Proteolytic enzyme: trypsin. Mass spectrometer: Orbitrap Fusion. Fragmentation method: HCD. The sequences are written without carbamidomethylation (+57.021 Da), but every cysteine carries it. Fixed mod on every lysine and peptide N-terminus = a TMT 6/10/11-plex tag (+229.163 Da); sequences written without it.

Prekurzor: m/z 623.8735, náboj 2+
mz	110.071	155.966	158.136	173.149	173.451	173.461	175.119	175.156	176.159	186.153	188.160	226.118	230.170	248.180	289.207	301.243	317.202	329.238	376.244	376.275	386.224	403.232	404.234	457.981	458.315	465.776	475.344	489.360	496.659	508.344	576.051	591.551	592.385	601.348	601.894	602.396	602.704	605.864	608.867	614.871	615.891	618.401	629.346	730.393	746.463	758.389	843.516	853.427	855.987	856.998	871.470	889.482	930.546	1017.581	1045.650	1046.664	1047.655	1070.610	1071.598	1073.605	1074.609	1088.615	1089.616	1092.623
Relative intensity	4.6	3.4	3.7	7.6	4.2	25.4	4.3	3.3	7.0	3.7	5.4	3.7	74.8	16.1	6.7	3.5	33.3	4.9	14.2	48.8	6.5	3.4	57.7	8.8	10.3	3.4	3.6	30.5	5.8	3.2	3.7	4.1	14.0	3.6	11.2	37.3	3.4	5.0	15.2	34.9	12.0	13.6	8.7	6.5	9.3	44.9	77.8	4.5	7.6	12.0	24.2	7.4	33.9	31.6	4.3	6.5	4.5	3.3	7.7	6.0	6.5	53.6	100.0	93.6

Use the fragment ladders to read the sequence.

Given a precursor m/z of 623.8735 and a charge of 2+, the neutral mass equals 1245.732 Da.

y series, C-terminal residue first, counted from water plus a proton (19.018):
y1 376.275: +357.257 = K(+229.16)
y2 489.360: +113.085 = L/I
y3 618.401: +129.041 = E
y4 746.463: +128.062 = Q
y5 843.516: +97.053 = P
y6 930.546: +87.030 = S
Whole peptide (MH+) minus the last y ion: 316.19 = S with the terminal +229.16

Reading from the N-terminal end, the b series starts at a proton (1.007):
b1 317.202: +316.195 = S with the terminal +229.16
b2 404.234: +87.032 = S
b4 629.346: +225.112 = a gap consistent with P + Q
b5 758.389: +129.043 = E
b6 871.470: +113.081 = L/I
Gap between the last b ion and the whole peptide (MH+, less water): 357.26 = K(+229.16)

The peptide assignment is SSPQEIK, for which the calculated mass is 1245.733 Da. The ladders do not distinguish L from I.

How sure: 0.99
Peaks accounted for:
y1	376.275
y2	489.360
y3	618.401
y4	746.463
y5	843.516
y6	930.546
y6++	465.776
b1	317.202
b2	404.234
b4	629.346
b5	758.389
b6	871.470
b2-H2O	386.224
a1	289.207
a4	601.348
a5	730.393
precursor-H2O++	614.871
cleaved tag	230.170